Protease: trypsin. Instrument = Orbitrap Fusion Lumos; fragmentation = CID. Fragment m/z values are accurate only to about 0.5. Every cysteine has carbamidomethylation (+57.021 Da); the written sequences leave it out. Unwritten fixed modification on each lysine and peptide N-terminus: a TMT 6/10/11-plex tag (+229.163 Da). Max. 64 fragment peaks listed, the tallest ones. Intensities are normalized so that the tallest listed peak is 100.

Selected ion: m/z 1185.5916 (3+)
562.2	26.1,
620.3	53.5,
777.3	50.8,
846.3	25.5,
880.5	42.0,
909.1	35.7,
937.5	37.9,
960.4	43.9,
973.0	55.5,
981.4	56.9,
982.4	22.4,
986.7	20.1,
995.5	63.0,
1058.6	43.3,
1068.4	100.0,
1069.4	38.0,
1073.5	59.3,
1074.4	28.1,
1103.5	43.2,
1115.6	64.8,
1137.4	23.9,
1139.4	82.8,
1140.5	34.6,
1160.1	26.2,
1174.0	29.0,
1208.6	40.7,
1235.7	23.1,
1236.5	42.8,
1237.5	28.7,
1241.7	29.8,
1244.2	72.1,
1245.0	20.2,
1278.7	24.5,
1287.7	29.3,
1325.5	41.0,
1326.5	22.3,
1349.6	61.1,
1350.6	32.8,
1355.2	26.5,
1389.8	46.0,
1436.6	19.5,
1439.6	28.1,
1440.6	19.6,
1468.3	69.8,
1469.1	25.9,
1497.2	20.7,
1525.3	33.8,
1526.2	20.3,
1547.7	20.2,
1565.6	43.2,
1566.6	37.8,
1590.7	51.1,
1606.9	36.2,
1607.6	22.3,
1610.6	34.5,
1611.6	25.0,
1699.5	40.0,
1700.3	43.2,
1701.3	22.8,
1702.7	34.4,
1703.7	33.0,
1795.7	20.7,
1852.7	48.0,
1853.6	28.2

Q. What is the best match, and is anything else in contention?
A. {"LYNPENIYLSEHGGGAGNNWASGFSQGEK": "very strong, 99%"}

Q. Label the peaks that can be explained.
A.
562.2 y3
777.3 y5
981.4 y7
1068.4 y8
1139.4 y9
1325.5 y10
1439.6 y11
1610.6 y13
1795.7 y16
1852.7 y17
995.5 y18 2+
1103.5 y20 2+
1160.1 y21 2+
1241.7 y22 2+
1355.2 y24 2+
1468.3 y26 2+
1525.3 y27 2+
1606.9 y28 2+
620.3 b3
846.3 b5
960.4 b6
1073.5 b7
1236.5 b8
1349.6 b9
1436.6 b10
1565.6 b11
1702.7 b12
880.5 b13 2+
909.1 b14 2+
937.5 b15 2+
973.0 b16 2+
1058.6 b18 2+
1115.6 b19 2+
1208.6 b20 2+
1244.2 b21 2+
1287.7 b22 2+
1389.8 b24 2+
1497.2 b26 2+
1547.7 b11-H2O
1278.7 b22-H2O 2+
982.4 y7 isotope
1069.4 y8 isotope
1074.4 b7 isotope
1140.5 y9 isotope
1237.5 b8 isotope
1326.5 y10 isotope
1350.6 b9 isotope
1440.6 y11 isotope
1566.6 b11 isotope
1611.6 y13 isotope
1703.7 b12 isotope
1853.6 y17 isotope

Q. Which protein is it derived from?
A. Tubulin gamma-2 chain (TUBG2, Q9NRH3), residues 85 to 113 (other genes whose proteins hold it: 1).

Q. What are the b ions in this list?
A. b3, b5, b6, b7, b8, b9, b10, b11, b12, b13, b14, b15, b16, b18, b19, b20, b21, b22, b24 and b26.

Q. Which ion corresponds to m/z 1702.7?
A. Peak at m/z 1702.7, assigned b12: the first 12 residues (LYNPENIYLSEH), charge 1+.

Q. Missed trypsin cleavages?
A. Zero missed sites.